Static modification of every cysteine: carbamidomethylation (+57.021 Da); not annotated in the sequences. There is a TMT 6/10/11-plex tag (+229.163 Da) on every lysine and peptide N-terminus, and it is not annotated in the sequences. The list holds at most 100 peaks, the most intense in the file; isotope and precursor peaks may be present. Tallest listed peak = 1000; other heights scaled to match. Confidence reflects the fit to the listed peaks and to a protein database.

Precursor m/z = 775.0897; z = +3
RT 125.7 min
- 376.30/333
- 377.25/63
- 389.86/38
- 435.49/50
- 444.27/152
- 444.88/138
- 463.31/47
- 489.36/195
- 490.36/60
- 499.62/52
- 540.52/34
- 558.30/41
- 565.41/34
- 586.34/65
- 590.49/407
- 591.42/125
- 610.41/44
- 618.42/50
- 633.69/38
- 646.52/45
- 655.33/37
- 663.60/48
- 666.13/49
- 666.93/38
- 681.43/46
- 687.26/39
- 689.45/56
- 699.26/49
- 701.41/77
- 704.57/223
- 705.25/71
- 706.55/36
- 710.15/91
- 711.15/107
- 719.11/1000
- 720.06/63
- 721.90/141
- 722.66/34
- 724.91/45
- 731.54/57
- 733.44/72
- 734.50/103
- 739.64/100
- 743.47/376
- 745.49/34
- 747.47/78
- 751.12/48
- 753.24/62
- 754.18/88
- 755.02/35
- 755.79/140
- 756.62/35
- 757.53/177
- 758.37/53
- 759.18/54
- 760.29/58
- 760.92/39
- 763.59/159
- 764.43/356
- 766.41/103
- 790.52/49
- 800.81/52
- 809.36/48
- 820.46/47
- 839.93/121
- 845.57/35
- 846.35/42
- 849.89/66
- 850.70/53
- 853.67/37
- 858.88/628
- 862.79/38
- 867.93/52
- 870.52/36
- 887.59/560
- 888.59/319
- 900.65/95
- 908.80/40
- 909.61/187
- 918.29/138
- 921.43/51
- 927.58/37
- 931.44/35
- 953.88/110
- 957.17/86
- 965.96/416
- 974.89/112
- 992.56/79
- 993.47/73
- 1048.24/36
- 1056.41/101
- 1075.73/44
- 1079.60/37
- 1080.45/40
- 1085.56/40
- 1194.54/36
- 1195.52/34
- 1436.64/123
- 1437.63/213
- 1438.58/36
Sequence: SQIFS(+27.99)TASDNQPTVTIK
Reliability: 45%
Close rivals: S(+27.99)QIFSTASDNQPTVTIK (30%); SQIFST(+27.99)ASDNQPTVTIK (10%)
Source protein: Endoplasmic reticulum chaperone BiP (HSPA5, P11021) | Species: Homo sapiens | Precursor neutral mass: 2322.247 Da
Ion assignments, assuming the first: y1 (376.30) | y1 iso1 (377.25) | y6++ (444.27) | y2 (489.36) | y2 iso1 (490.36) | b3 (558.30) | y8++ (565.41) | y3 (590.49) | y3 iso1 (591.42) | y4 (689.45) | b11++ (719.11) | y12-H2O++ (743.47) | y5 (790.52) | b5 (820.46) | b14-H2O++ or b14-NH3++ (858.88) | y6-NH3 (870.52) | y6 (887.59) | y6 iso1 (888.59) | b15++ (918.29) | b6 (921.43) | b16-H2O++ (965.96) | b16++ (974.89) | b7 (992.56) | b8 (1079.60) | b9 (1194.54) | b11 (1436.64)

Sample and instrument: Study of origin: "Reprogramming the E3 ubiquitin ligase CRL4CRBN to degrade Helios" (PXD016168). The specimen is from Homo sapiens. Urea lysis, reduction/alkylation, methanol/chloroform precipitation, LysC/trypsin digestion, TMT 11-plex labelling, high-pH reversed-phase fractionation into 24 pooled fractions; nanoLC 190 min gradient on Orbitrap Fusion Lumos. Conditions of this sample: run type: fraction series; strain: Jurkat; material: cells; health: T-cell acute lymphoblastic leukemia cell line; time: 4 hours; tmt channels: vehicle (DMSO) x3, ALV1 1 µM, ALV2 1 µM; fraction: 2. The protease here was trypsin. The fragmentation method was CID, and the measurements were made on Orbitrap Fusion Lumos. Fragments were measured at unit resolution, so match them within 0.5 m/z.